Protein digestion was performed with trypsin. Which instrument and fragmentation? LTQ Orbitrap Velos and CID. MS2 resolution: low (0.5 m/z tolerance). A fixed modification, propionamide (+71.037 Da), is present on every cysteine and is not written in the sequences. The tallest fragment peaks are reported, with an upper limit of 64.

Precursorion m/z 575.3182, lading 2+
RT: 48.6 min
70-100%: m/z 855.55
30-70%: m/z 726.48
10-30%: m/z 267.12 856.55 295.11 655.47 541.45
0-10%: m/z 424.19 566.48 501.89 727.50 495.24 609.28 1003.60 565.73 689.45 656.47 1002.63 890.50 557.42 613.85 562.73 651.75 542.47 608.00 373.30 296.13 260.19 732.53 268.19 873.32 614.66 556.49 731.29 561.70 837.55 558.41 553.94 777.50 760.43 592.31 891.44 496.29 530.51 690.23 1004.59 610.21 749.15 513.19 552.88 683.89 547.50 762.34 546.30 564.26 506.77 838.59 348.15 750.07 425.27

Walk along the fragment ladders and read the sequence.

Precursor neutral mass is 1148.622 Da (m/z 575.3182, charge state 2+).

y ladder (C-terminus first), start = water + proton (19.018):
y2 260.19: +241.17 = a gap (could be K/Q + L/I, in either order)
y3 373.30: +113.11 = L/I
y5 541.45: +168.15 = a gap (could be A + P, in either order)
y6 655.47: +114.02 = N
y7 726.48: +71.01 = A
y8 855.55: +129.07 = E
y9 1002.63: +147.08 = F
End of the y ladder to MH+: 147.00 = F

Series: b; read from: N-terminus; start: a proton (1.007):
b2 295.11: +294.10 = a gap (could be F + F, or F + M(+15.99), or M + Y, or M(+15.99) + M(+15.99), in either order)
b3 424.19: +129.08 = E
b4 495.24: +71.05 = A
b5 609.28: +114.04 = N
b ion 890.50: +281.22 = residues left unassigned
b ion 1003.60: +113.10 = L/I
Last b -> MH+ - H2O (whole peptide): 128.02 = K/Q

What the steps support is FFEAN[gap 168.15]LL(K/Q); they leave the rest open. Any L could be I.

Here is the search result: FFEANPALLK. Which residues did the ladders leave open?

PA accounts for the 168.15 gap (calc. 168.090).
Peptide mass: 1148.623 Da (calculated).

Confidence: 0.99
Peak annotations: y2+ = 260.19, a2+ = 267.12, b2+ = 295.11, y3+ = 373.30, b3+ = 424.19, b3+ isotope = 425.27, b4+ = 495.24, b4+ isotope = 496.29, y9++ = 501.89, y5+ = 541.45, y5+ isotope = 542.47, parent-H2O++ = 566.48, b5+ = 609.28, b5+ isotope = 610.21, y6+ = 655.47, y6+ isotope = 656.47, b6-NH3+ = 689.45, y7+ = 726.48, y7+ isotope = 727.50, y8+ = 855.55, y8+ isotope = 856.55, b8+ = 890.50, b8+ isotope = 891.44, y9+ = 1002.63, b9+ = 1003.60, b9+ isotope = 1004.59